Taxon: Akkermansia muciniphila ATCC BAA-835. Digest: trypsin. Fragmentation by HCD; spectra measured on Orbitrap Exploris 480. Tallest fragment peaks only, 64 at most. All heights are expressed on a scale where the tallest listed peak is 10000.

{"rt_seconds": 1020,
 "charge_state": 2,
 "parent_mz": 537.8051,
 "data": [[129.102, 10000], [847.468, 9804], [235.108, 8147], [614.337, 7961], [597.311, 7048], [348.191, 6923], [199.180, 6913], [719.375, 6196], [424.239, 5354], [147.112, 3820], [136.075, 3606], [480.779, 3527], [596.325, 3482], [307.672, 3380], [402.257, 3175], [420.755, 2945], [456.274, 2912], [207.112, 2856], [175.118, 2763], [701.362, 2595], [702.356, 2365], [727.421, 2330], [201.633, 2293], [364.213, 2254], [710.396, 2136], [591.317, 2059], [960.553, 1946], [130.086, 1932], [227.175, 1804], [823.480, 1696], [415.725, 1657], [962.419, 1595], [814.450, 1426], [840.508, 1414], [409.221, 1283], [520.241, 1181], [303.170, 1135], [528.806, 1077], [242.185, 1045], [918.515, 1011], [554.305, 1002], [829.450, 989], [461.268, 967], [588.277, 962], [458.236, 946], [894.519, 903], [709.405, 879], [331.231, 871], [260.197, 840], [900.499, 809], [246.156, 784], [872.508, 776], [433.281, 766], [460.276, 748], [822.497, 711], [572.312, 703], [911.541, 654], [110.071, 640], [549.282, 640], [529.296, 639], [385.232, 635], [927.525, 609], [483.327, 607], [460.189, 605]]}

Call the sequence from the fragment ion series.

Converting the precursor at m/z 537.8051 (2+) to neutral mass gives 1073.596 Da.

From a start of water plus a proton (19.018), the y ions read from the C-terminal end:
y1 175.118: +156.100 = R
y2 246.156: +71.038 = A
y3 402.257: +156.101 = R
y5 614.337: +212.080 = a mass that would fit D + P
y6 727.421: +113.084 = L/I
y7 840.508: +113.087 = L/I
y8 911.541: +71.033 = A
From the final y ion to the full peptide (MH+): 163.06 = Y

b-ion ladder, read starting at the N-terminus, from a single proton (1.007):
b2 235.108: +234.101 = a mass that would fit A + Y, or F + S, or H + P
b3 348.191: +113.083 = L/I
b ion 829.450: +481.259 = residues left unassigned
b ion 900.499: +71.049 = A
Beyond the last b ion, up to the whole peptide (MH+, less water): 156.09 = R

Result: YALL[212.080 Da]RAR, incomplete where a mass is shown. Mass does not tell L from I, so L stands for either.

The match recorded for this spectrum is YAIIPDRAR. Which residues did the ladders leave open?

Gap 212.080 -> PD (212.080)
The peptide's calculated mass is 1073.598 Da.

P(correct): 0.99
Explained peaks:
  136.075 immonium Y
  175.118 y1+
  199.180 int II-CO
  207.112 a2+
  227.175 int II
  235.108 b2+
  246.156 y2+
  307.672 y5++
  348.191 b3+
  364.213 y6++
  385.232 y3-NH3+
  402.257 y3+
  420.755 y7++
  456.274 y8++
  529.296 prec-NH3++
  596.325 y5-H2O+
  597.311 y5-NH3+
  614.337 y5+
  709.405 y6-H2O+
  710.396 y6-NH3+
  727.421 y6+
  822.497 y7-H2O+
  823.480 y7-NH3+
  829.450 b7+
  840.508 y7+
  894.519 y8-NH3+
  900.499 b8+
  911.541 y8+